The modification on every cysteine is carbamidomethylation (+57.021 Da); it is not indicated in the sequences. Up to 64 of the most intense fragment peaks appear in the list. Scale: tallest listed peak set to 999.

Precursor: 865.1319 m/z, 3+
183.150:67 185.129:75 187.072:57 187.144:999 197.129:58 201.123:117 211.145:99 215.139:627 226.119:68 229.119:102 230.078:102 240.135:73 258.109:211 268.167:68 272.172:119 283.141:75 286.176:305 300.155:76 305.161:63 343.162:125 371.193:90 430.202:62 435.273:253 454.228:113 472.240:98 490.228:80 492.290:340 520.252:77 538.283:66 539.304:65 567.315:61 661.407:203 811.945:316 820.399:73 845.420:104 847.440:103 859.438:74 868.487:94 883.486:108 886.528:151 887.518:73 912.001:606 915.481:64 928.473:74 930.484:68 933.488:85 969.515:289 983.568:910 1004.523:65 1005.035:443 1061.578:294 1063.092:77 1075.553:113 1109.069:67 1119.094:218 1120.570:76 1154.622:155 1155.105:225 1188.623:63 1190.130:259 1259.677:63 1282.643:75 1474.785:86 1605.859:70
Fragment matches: 183.150 is internal-LP-CO, 185.129 is internal-LA, 187.072 is internal-AD, 187.144 is a2, 197.129 is b2-H2O, 201.123 is internal-SL, 211.145 is internal-LP, 215.139 is b2, 226.119 is internal-PAG, 229.119 is internal-DL, 240.135 is internal-AAP, 258.109 is internal-AAD, 268.167 is b3-H2O, 286.176 is b3, 300.155 is internal-ADL, 371.193 is internal-LAAD, 454.228 is b5-H2O, 472.240 is b5, 539.304 is y5-NH3, 567.315 is b6-H2O, 811.945 is y16²⁺, 868.487 is y17²⁺, 883.486 is y10, 912.001 is y18²⁺, 969.515 is y19²⁺, 1005.035 is y20²⁺, 1061.578 is y21²⁺, 1119.094 is y22²⁺, 1190.130 is y24²⁺, 1282.643 is y13-NH3, 1605.859 is y16-NH3
Assignment: TLAADLADSLPLIWTEGAGAAPAGRR
Confidence: strong
Modified residues: none
Chemical formula: C114H185N33O36
Monoisotopic mass: 2592.3660 Da
Explained intensity: 59%
Backbone bonds with an ion: 10 of 25
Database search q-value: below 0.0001
Protein's organism: Streptomyces peucetius
Stretches of unproven order: T1-L2, P11-E16, G17-R26

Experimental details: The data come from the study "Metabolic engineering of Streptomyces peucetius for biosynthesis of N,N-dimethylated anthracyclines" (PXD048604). Sample: Streptomyces peucetius subsp. caesius. Enzyme: trypsin. The peptide ions were fragmented by HCD; the mass spectrometer was Q Exactive HF.